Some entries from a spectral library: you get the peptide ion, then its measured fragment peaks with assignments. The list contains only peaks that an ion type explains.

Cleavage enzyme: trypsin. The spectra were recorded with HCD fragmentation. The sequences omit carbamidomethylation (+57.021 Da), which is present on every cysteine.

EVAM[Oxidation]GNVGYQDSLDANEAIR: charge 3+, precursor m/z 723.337
171.1132 6 = internal VA
175.1190 16 = y1
193.0973 8 = internal GY-CO
201.1235 13 = a2
221.0923 4 = internal GY
229.1181 5 = b2
244.0928 14 = internal QD
282.1452 5 = b3-H2O
288.2028 6 = y2
292.1287 7 = internal YQ
300.1556 4 = b3
359.2397 12 = y3
429.1801 6 = b4-H2O
447.1919 4 = b4
488.2838 7 = y4
600.2393 7 = b6-H2O
601.2281 6 = b6-NH3
602.3270 21 = y5
607.2941 4 = y11-H2O++
618.2551 7 = b6
673.3626 47 = y6
699.3120 13 = b7-H2O
717.3162 9 = b7
756.3353 6 = b8-H2O
757.3203 13 = b8-NH3
771.3687 5 = y7-NH3
774.3430 12 = b8
788.3890 100 = y7
901.4734 26 = y8
920.3750 6 = b9-NH3
988.5054 27 = y9
1085.5153 5 = y10-H2O
1103.5337 36 = y10
1214.5743 10 = y11-NH3
1231.5917 7 = y11
Certainty: very strong

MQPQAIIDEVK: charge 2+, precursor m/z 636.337
147.1121 8 = y1
157.1330 2 = internal AI-CO
185.1281 5 = internal AI
198.1238 10 = internal QP-CO
200.1025 2 = internal QA
226.1183 36 = internal QP
232.1105 2 = a2
243.0796 25 = b2-NH3
245.0764 3 = internal DE
246.1802 12 = y2
260.1060 43 = b2
297.1553 33 = internal PQA
298.2122 1 = internal AII
313.1863 2 = internal QAI
344.1432 2 = internal DEV
357.2133 8 = y3-H2O
358.1613 5 = internal IDE
375.2256 7 = y3
410.2397 27 = internal PQAI
449.2552 2 = y8-H2O++
457.2285 2 = internal IDEV
490.2491 18 = y4
498.2756 8 = y9-NH3++
506.7860 41 = y9++
523.3256 10 = internal PQAII
561.8093 1 = y10-H2O++
562.3123 2 = y10-H2O++ 13C
603.3354 27 = y5
638.3527 14 = internal PQAIID
716.4169 16 = y6
787.4545 47 = y7
898.4858 10 = y8-NH3
915.5214 13 = y8
1012.5658 100 = y9
1123.5895 2 = y10-NH3
Certainty: very strong

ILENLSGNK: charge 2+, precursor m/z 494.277
147.1124 6 = y1
199.1801 92 = a2
200.1393 3 = internal NL-CO
215.1386 5 = internal LE-CO
227.1749 30 = b2
228.1321 3 = internal NL
243.1343 5 = internal LE
244.0918 5 = internal EN
244.1304 3 = y2-NH3
261.1565 13 = y2
318.1774 20 = y3
357.1786 15 = internal LEN
405.2090 49 = y4
518.2943 16 = y5
632.3320 34 = y6
743.3671 21 = y7-H2O
744.3630 22 = y7-NH3
761.3771 100 = y7
857.4364 4 = y8-NH3
874.4647 54 = y8
Certainty: very strong

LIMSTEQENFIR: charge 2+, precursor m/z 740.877
175.1190 16 = y1
191.0846 2 = internal MS-CO
199.1803 87 = a2
213.0869 2 = internal TE-H2O
217.1371 5 = internal IM-CO
219.0796 6 = internal MS
227.1752 55 = b2
231.0976 1 = internal TE
245.1330 2 = internal IM
288.2032 5 = y2
394.7071 2 = y6-H2O++
435.2739 3 = y3
509.7520 2 = y8-H2O++
532.2874 2 = y4-NH3
549.3132 16 = y4
675.3403 2 = b6
678.3558 16 = y5
788.4079 3 = y6-H2O
806.4180 35 = y6
918.4337 5 = y7-NH3
935.4581 28 = y7
1036.5074 31 = y8
1106.5139 6 = y9-NH3
1123.5370 71 = y9
1236.5729 7 = y10-H2O
1237.5638 9 = y10-NH3
1254.5790 100 = y10
Certainty: very strong

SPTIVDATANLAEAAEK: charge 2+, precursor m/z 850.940
147.1127 10 = y1
157.0973 12 = a2
185.0918 33 = b2
185.1652 9 = internal IV-CO
187.1440 5 = internal TI-CO
213.1600 16 = internal IV
215.1387 14 = internal TI
258.1448 12 = a3
268.1289 100 = b3-H2O
276.1554 6 = y2
286.1398 66 = b3
294.1818 7 = internal PTI-H2O
312.1933 7 = internal PTI
371.2299 29 = a4
381.2106 74 = b4-H2O
399.2231 31 = b4
418.2302 28 = y4
547.2753 25 = y5
613.3236 8 = b6
618.3116 35 = y6
845.4351 26 = y8
916.4726 35 = y9
1017.5214 37 = y10
1088.5563 61 = y11
1203.5804 97 = y12
1302.6470 91 = y13
1516.7750 14 = y15
Certainty: very strong